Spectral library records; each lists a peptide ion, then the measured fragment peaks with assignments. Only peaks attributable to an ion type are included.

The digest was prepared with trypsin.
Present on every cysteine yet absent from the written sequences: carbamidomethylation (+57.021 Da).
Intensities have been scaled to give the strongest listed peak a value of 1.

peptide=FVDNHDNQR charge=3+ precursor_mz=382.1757
898.373/0.014 y7
783.350/0.022 y6
669.307/0.066 y5
532.247/0.147 y4
499.225/0.157 y8(2+)
490.715/0.060 y8-17(2+)
449.692/0.248 y7(2+)
441.179/0.160 y7-17(2+)
440.685/0.025 y7-18(2+)
417.220/0.091 y3
392.178/0.115 y6(2+)
367.137/0.022 int DNH
335.156/0.182 y5(2+)
252.109/0.015 int NH
247.143/0.018 b2
219.149/0.228 a2
215.103/0.018 int VD
175.119/0.065 y1
120.081/1.000 Imm-F
112.087/0.016 Imm-R-17
110.072/0.101 Imm-H
P(correct): 99%

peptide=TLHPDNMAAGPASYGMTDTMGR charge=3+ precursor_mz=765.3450
1286.558/0.104 y12
1245.574/0.110 b13-18
1189.505/0.131 y11
1118.460/0.482 y10
1031.426/0.426 y9
1008.457/0.719 b10
951.432/0.329 b9
868.363/1.000 y8
811.339/0.212 y7
809.359/0.151 b7
680.302/0.344 y6
678.318/0.088 b6
643.781/0.145 y12(2+)
579.258/0.139 y5
464.228/0.244 y4
352.196/0.141 b3
256.128/0.091 int PAS
238.119/0.149 int PAS-18
226.119/0.124 int AGP
P(correct): 90%